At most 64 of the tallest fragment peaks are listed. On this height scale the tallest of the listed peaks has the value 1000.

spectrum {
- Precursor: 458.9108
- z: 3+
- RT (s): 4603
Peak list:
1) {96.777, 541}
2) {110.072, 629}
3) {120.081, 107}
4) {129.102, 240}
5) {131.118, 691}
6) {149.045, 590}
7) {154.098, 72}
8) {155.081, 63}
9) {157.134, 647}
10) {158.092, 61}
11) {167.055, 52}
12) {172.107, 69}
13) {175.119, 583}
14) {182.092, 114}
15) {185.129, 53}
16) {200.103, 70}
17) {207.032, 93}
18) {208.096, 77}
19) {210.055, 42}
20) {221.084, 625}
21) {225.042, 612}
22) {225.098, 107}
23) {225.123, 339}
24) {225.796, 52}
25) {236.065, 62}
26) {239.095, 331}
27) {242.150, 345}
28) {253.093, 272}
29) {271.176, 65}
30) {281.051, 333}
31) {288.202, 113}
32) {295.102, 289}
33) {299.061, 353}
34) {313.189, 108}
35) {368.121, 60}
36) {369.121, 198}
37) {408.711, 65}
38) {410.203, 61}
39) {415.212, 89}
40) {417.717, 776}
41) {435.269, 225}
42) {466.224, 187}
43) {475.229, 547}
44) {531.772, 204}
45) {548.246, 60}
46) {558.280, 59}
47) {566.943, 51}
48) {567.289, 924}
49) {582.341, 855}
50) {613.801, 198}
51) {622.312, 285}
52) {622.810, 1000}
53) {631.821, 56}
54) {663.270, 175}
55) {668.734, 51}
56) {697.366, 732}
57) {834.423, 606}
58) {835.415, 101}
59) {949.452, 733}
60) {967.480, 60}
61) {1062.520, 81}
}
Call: IQAIDHDFFLR
Confidence in the match: 0.60
Not ruled out: IQAIDHDFFIR, 0.30; LQAIDHDFFIR, 0.10
Measured neutral mass: 1373.711 Da
Peak assignments (best match):
175.119 y1
288.202 y2
435.269 y3
582.341 y4
697.366 y5
834.423 y6
417.717 y6^2
949.452 y7
475.229 y7^2
531.772 y8^2
567.289 y9^2
242.150 b2
313.189 b3
158.092 y1-NH3
271.176 y2-NH3
408.711 y6-H2O^2
466.224 y7-H2O^2
558.280 y9-H2O^2
622.312 y10-H2O^2
622.810 y10-NH3^2
225.123 b2-NH3
157.134 int(AI-CO)
172.107 int(QA-CO)
185.129 int(AI)
200.103 int(QA)
225.098 int(DH-CO)
253.093 int(DH)
368.121 int(DHD)
110.072 H immonium
120.081 F immonium

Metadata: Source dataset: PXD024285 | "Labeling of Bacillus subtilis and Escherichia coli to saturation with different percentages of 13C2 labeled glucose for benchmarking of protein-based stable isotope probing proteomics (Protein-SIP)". Species in the dataset: Escherichia coli and Bacillus subtilis subsp. subtilis 6051-HGW. Sample conditions: strain: ATCC 6051; material: cells; medium: Bacillus minimal medium with glucose; treatment: glucose-2-13C labeling; dose: 0% 13C2 glucose (natural abundance). Peptides were generated by digestion with trypsin. Precursors were fragmented using HCD; instrument: Q Exactive Plus.